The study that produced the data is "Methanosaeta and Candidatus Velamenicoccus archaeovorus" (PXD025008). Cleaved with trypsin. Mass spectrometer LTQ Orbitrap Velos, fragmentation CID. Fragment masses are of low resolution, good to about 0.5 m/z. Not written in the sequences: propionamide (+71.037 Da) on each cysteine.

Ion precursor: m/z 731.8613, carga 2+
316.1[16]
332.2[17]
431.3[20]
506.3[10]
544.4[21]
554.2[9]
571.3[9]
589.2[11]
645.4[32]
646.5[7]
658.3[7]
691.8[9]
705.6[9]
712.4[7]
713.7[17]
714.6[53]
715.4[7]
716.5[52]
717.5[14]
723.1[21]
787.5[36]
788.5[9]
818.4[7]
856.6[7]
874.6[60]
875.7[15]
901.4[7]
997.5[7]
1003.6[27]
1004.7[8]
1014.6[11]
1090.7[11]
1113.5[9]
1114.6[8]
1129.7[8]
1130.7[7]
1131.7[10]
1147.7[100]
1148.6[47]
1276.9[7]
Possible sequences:
  WEGSESAATLVNAK: 99%
Molecular formula: C63H99N17O23
Precursor error: -1.3 ppm
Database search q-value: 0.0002
Neutral mass: 1461.708 Da
Fragment matches:
316.1[16] "b2"
332.2[17] "y3"
431.3[20] "y4"
506.3[10] "unassigned"
544.4[21] "y5"
554.2[9] "unassigned"
571.3[9] "b5-H2O"
589.2[11] "b5"
645.4[32] "y6"
646.5[7] "y6 isotope"
658.3[7] "b6-H2O"
691.8[9] "unassigned"
705.6[9] "unassigned"
712.4[7] "unassigned"
713.7[17] "unassigned"
714.6[53] "unassigned"
715.4[7] "unassigned"
716.5[52] "y7"
717.5[14] "y7 isotope"
723.1[21] "prec-H2O++"
787.5[36] "y8"
788.5[9] "y8 isotope"
818.4[7] "b8"
856.6[7] "y9-H2O"
874.6[60] "y9"
875.7[15] "y9 isotope"
901.4[7] "b9-H2O"
997.5[7] "unassigned"
1003.6[27] "y10"
1004.7[8] "y10 isotope"
1014.6[11] "b10-H2O"
1090.7[11] "y11"
1113.5[9] "b11-H2O"
1114.6[8] "unassigned"
1129.7[8] "y12-H2O"
1130.7[7] "unassigned"
1131.7[10] "b11"
1147.7[100] "y12"
1148.6[47] "y12 isotope"
1276.9[7] "y13"